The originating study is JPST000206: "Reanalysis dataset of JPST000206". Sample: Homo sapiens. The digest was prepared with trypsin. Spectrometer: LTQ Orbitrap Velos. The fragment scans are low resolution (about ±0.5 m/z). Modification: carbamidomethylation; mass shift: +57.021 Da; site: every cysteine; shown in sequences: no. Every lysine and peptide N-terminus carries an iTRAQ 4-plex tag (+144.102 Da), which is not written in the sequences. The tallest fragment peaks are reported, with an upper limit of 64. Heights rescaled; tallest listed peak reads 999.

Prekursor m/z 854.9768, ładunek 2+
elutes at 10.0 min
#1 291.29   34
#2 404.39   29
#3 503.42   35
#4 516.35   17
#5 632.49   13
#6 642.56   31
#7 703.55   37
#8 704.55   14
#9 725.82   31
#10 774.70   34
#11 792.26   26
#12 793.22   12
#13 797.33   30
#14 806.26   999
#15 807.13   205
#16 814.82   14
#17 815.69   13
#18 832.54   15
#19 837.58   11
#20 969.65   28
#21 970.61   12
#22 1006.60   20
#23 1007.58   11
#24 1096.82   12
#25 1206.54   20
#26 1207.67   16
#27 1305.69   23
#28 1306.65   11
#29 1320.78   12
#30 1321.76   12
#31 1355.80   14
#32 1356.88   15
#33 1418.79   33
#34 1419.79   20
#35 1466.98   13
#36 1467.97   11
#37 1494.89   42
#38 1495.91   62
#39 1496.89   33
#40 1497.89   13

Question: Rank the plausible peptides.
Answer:
- RKS[+79.9663]HEAEVLK | 99%

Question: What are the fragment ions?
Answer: precursor-H3PO4++ (806.26); y5 (703.55); y3 (503.42); y1 (291.29); b9 (1418.79); b3-H3PO4 (642.56); y2 (404.39); y7 (969.65); b8 (1305.69); b9 13C (1419.79); b5 (1006.60); y5 13C (704.55); y4 (632.49); b9-H3PO4 13C (1321.76); y7 13C (970.61); b9-H3PO4 (1320.78); b8 13C (1306.65); b5 13C (1007.58)